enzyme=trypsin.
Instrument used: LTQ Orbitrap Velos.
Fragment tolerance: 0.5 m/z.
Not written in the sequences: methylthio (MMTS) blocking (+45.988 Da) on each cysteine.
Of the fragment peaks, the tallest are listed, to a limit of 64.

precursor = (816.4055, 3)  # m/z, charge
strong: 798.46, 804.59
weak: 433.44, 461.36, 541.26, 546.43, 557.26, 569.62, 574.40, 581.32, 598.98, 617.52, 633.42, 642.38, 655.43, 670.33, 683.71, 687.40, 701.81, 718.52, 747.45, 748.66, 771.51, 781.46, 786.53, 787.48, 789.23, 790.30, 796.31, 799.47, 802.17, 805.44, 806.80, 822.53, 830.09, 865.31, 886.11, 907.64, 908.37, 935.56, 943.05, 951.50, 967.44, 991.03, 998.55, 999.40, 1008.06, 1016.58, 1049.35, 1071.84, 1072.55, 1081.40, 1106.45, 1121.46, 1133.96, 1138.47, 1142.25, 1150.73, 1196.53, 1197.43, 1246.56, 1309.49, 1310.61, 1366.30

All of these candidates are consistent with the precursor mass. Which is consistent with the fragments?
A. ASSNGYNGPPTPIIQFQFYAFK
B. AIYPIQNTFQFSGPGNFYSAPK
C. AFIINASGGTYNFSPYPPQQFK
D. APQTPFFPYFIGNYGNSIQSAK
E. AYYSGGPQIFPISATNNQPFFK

Answer: D
Tally of matched b and y ions: 1 for A, 0 for B, 2 for C, 19 for D and 2 for E.

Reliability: very strong
Labelled peaks:
- y8, 804.59
- y8 13C, 805.44
- b7, 789.23
- b10++, 598.98
- b14++, 822.53
- b10, 1196.53
- b17++, 951.50
- b9, 1049.35
- b11++, 655.43
- y11, 1138.47
- y18-H2O++, 1016.58
- b10 13C, 1197.43
- b11, 1309.49
- y11-NH3, 1121.46
- b11 13C, 1310.61
- b19++, 1071.84
- y9, 967.44
- y14++, 781.46
- b18++, 1008.06
- y6, 633.42
- y10++, 541.26
- y7, 747.45
- y15++, 830.09
- y11++, 569.62
- b12++, 683.71
- b6, 642.38
- b7 13C, 790.30
- y10, 1081.40